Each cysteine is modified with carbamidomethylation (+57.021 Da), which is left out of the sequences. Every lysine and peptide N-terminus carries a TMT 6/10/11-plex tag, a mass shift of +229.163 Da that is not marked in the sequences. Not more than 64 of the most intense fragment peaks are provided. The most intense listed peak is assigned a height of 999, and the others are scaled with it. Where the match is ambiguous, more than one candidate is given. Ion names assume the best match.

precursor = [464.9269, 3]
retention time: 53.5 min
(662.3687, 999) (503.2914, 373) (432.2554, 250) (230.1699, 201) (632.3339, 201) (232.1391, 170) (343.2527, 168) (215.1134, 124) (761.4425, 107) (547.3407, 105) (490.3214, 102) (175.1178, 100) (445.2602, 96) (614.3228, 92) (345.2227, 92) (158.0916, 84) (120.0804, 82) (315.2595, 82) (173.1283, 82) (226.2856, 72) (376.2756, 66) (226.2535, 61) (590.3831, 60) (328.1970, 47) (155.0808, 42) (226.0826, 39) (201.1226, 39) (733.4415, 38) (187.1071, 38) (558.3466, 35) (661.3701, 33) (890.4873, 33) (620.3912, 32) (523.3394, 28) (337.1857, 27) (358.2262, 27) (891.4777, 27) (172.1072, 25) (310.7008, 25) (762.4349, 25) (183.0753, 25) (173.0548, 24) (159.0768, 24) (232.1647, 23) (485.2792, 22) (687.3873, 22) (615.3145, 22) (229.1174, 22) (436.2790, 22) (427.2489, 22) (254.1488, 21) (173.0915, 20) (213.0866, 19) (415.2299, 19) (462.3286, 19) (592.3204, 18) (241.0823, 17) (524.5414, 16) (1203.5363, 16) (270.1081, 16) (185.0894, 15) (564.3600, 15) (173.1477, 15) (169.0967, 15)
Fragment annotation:
y1+	175.1178
y2+	232.1391
y3+	345.2227
y4+	432.2554
y5+	503.2914
y6+	632.3339
b1+	343.2527
b2+	490.3214
b3+	547.3407
b4+	662.3687
b5+	761.4425
b6+	890.4873
y1-NH3+	158.0916
y2-NH3+	215.1134
y3-NH3+	328.1970
y4-NH3+	415.2299
y5-H2O+	485.2792
y6-H2O+	614.3228
a1+	315.2595
a2+	462.3286
a5+	733.4415
internal AS	159.0768
internal GD	173.0548
internal SL-CO	173.1283
internal SL	201.1226
internal VE	229.1174
immonium F	120.0804
intact tag	230.1699
Match: LFGDVEASLGR [0.99]
Mods: only the fixed ones | Monoisotopic mass: 1391.7612 Da | Share of listed intensity explained: 77% | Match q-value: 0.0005 | Source protein: Conserved oligomeric Golgi complex subunit 8 (COG8, Q96MW5) | Location: 103-113 | Protein's organism: Homo sapiens | Precursor neutral mass: 1391.759 Da

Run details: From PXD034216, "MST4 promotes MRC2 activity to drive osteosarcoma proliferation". The analysed material came from Homo sapiens. Sample details: strain: SaOS-2; material: osteosarcoma cells; tmt mix: MST4 overexpression and empty vector control, three replicates each. Digest: trypsin. These are HCD spectra acquired on Orbitrap Fusion.